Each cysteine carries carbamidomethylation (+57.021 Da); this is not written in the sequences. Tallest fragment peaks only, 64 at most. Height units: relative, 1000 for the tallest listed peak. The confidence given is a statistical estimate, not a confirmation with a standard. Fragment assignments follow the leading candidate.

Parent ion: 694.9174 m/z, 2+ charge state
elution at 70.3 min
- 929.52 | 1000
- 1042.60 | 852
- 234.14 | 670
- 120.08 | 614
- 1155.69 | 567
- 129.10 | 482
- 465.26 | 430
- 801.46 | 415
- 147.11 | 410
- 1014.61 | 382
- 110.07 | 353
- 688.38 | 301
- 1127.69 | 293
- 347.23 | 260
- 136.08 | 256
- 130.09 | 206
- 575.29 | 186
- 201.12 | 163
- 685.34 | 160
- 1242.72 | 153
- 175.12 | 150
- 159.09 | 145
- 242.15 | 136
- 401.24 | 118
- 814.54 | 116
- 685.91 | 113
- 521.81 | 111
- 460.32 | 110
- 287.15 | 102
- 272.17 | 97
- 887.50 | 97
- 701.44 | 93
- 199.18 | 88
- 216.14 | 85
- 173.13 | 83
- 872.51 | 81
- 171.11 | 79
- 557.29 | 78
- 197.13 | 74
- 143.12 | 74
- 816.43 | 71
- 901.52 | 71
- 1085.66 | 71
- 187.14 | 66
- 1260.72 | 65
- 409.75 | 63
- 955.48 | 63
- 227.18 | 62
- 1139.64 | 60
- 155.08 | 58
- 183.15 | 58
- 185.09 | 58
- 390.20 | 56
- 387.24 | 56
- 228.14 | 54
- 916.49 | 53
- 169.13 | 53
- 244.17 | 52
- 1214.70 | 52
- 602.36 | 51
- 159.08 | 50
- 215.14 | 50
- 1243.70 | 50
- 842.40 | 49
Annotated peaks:
- immonium F, 120.08
- y1-18, 129.10
- y1-17, 130.09
- y1, 147.11
- internal-IS-28, 173.13
- internal-II-28, 199.18
- internal-IS, 201.12
- y2-18, 216.14
- internal-II, 227.18
- y2, 234.14
- internal-IQ, 242.15
- b2-17, 287.15
- y3, 347.23
- b7^2, 401.24
- y4, 460.32
- b8^2, 465.26
- b9^2, 521.81
- b5-18, 557.29
- b5, 575.29
- p-18^2, 685.91
- b6, 688.38
- b7, 801.46
- y7, 814.54
- b8, 929.52
- a9, 1014.61
- b9, 1042.60
- y10, 1085.66
- a10, 1127.69
- b10, 1155.69
- b11, 1242.72
Peptide candidates:
1) FRVGDIIQIISK - 0.99
Modifications: none | Formula: C64H109N17O17 | Theoretical neutral mass: 1387.8187 Da | Mass error: +1.1 ppm | Matched intensity: 75% | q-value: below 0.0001 | Stretches of unproven order: F1-R2, V3-D5

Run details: Species in the dataset: Homo sapiens and Mus musculus. Conditions of this sample: strain: C57BL/6; material: cerebellum; genotype: wild type; extract: whole tissue lysate (8 M urea); method: Orbitrap Exploris 480. Protein cleavage by trypsin. How were the ions fragmented? By HCD.